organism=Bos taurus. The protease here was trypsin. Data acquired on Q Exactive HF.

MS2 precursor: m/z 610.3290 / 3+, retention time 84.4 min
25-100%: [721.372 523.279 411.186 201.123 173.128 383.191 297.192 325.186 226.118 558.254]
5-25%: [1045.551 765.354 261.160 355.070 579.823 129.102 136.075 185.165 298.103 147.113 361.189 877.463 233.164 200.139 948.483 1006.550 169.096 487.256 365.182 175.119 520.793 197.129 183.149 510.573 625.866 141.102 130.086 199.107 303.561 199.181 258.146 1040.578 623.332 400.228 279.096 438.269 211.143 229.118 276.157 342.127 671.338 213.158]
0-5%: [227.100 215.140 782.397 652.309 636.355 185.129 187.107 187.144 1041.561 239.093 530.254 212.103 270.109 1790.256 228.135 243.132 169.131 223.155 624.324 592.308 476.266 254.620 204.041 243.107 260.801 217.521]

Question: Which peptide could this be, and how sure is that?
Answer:
  [-17.0265]-QGEIFLLPAGVPHSPQR, very high, 99%

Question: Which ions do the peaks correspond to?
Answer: 721.372 y6+ | 523.279 y10++ | 411.186 b4+ | 383.191 a4+ | 325.186 internal PAGV | 226.118 internal PAG | 558.254 b5+ | 1045.551 y10+ | 579.823 y11++ | 298.103 b3+ | 361.189 y6++ | 877.463 y8+ | 487.256 y4+ | 175.119 y1+ | 400.228 y3+ | 671.338 b6+ | 636.355 y12++ | 270.109 a3+ | 228.135 internal AGV | 624.324 y5+